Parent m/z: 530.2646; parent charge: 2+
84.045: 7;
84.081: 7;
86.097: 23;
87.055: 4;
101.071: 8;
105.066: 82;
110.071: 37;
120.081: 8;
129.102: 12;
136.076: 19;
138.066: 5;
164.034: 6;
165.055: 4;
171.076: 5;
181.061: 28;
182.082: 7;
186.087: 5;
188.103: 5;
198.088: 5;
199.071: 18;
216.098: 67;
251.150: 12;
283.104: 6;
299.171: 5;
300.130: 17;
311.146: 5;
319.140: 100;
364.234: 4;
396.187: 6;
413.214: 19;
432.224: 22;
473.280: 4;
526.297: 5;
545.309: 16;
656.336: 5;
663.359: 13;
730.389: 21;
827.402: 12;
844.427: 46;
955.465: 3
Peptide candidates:
- SQNGQLIHY (0.99)
Modifications: none
Precursor mass error: +0.1 ppm
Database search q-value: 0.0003
Taxon: Homo sapiens
Observed mass: 1058.515 Da
Residues the ladder does not order: S1-Q2, G4-Q5
Peak annotations:
y1+ +Y	182.082
y2+ +H	319.140
y3+ +I	432.224
y4+ +L	545.309
y6+ +GQ	730.389
y7+ +N	844.427
b2+ +SQ	216.098
y5-NH3+	656.336
y7-NH3+	827.402
y8-NH3+	955.465
b2-H2O+	198.088
b2-NH3+	199.071
a2+	188.103
internal GQ	186.087
internal IH	251.150
internal GQL	299.171
internal QNG	300.130
internal LIH	364.234
internal NGQL	413.214
imm. Q-NH3	84.045
imm. L/I	86.097
imm. N	87.055
imm. Q	101.071
imm. H	110.071
imm. Y	136.076

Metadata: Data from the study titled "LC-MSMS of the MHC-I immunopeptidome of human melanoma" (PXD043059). Origin (species): Homo sapiens. The sample: extract: MHC class I immunoprecipitated peptides. The peptides under study were measured in the absence of a protease digestion step. The mass spectrometer was orbitrap.